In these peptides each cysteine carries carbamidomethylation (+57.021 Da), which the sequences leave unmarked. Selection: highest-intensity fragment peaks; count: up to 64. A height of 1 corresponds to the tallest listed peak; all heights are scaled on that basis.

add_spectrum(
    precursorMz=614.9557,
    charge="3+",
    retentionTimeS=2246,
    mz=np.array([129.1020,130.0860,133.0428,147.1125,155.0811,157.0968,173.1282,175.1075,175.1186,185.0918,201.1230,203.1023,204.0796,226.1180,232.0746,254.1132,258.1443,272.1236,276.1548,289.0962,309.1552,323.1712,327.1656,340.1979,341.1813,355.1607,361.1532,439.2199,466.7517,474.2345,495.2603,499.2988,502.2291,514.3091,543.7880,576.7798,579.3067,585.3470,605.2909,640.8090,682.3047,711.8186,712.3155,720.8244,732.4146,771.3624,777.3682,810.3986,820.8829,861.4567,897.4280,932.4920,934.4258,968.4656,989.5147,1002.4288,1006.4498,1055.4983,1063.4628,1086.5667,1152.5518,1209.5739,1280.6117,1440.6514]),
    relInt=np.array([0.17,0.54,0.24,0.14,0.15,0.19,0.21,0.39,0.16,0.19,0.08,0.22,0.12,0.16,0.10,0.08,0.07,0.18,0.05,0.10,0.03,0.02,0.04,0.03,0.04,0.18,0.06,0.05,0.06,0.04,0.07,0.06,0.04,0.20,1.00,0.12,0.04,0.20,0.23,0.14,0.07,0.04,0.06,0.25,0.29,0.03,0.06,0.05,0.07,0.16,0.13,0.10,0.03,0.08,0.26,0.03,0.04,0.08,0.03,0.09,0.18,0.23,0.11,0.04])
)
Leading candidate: TTSLCAGPSASKNEYEK
Confidence: 99%
PTMs: only the fixed ones
Elemental formula: C76H123N21O30S
Share of listed intensity explained: 59%
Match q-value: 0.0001
Protein: Kanadaptin (SLC4A1AP, Q9BWU0)
Organism: Homo sapiens
Precursor neutral mass: 1841.845 Da
Peak annotations: 147.1125 = y1 | 276.1548 = y2 | 439.2199 = y3 | 682.3047 = y5 | 810.3986 = y6 | 897.4280 = y7 | 968.4656 = y8 | 1055.4983 = y9 | 1152.5518 = y10 | 576.7798 = y10++ | 1209.5739 = y11 | 605.2909 = y11++ | 1280.6117 = y12 | 640.8090 = y12++ | 1440.6514 = y13 | 720.8244 = y13++ | 777.3682 = y14++ | 820.8829 = y15++ | 203.1023 = b2 | 129.1020 = y1-H2O | 130.0860 = y1-NH3 | 258.1443 = y2-H2O | 711.8186 = y13-H2O++ | 712.3155 = y13-NH3++ | 185.0918 = b2-H2O | 272.1236 = b3-H2O | 175.1075 = a2 | 155.0811 = int(GP) | 173.1282 = int(SL-CO) | 201.1230 = int(SL) | 204.0796 = int(CA-CO) | 226.1180 = int(AGP) | 232.0746 = int(CA) | 289.0962 = int(CAG) | 361.1532 = int(SLC) | 133.0428 = immonium C(cam)
Apparently also in the isolation window: AAPGAEFAPNKR, charge 2, m/z 614.83; its peaks: 175.1186 = y1 | 514.3091 = y4 | 585.3470 = y5 | 732.4146 = y6 | 861.4567 = y7 | 932.4920 = y8 | 989.5147 = y9 | 1086.5667 = y10

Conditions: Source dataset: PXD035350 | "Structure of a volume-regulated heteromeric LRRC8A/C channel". Organisms in this study: Homo sapiens and Mus musculus. Cleaved with trypsin. The experiment used Orbitrap Exploris 480 as its mass spectrometer.